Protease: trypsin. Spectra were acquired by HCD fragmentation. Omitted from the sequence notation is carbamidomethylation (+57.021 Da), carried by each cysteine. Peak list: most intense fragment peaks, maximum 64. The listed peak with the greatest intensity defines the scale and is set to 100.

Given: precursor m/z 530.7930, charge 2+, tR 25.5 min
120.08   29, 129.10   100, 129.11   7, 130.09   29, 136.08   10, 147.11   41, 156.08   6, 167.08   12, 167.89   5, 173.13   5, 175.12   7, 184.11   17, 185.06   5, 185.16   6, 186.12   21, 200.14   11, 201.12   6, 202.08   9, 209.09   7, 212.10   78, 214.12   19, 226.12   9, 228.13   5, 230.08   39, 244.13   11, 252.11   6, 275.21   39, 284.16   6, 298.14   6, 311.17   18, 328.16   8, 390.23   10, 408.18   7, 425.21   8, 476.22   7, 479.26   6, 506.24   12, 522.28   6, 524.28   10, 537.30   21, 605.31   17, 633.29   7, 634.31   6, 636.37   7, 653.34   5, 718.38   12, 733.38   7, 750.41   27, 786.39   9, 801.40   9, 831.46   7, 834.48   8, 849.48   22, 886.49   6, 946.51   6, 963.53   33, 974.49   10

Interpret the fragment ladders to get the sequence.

For precursor m/z 530.7930 and charge 2+: neutral mass 1059.571 Da.

The y series goes from the C-terminus, and its starting value is water plus a proton (19.018):
y1 147.11: +128.09 = K
y2 275.21: +128.10 = K
y3 390.23: +115.02 = D
y4 537.30: +147.07 = F
y5 636.37: +99.07 = V
y6 750.41: +114.04 = N
y7 849.48: +99.07 = V
y8 963.53: +114.05 = N
The whole peptide (MH+) lies 97.05 above the last y ion, matching P

b ladder as read from the N-terminus, with a proton (1.007) as the base:
b2 212.10: +211.09 = a gap that fits N + P (order open)
b3 311.17: +99.07 = V
b4 425.21: +114.04 = N
b5 524.28: +99.07 = V

The peptide matched here is PNVNVFDKK; its mass is calculated as 1059.571 Da.

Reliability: confident, 99%
Peak assignments:
120.08  immonium F
129.10  y1-H2O
130.09  y1-NH3
147.11  y1
184.11  a2
186.12  NV-CO internal
212.10  b2
214.12  NV internal
244.13  DK internal
275.21  y2
311.17  b3
390.23  y3
408.18  b4-NH3
425.21  b4
522.28  precursor-NH3++
524.28  b5
537.30  y4
636.37  y5
653.34  b6-H2O
733.38  y6-NH3
750.41  y6
831.46  y7-H2O
849.48  y7
946.51  y8-NH3
963.53  y8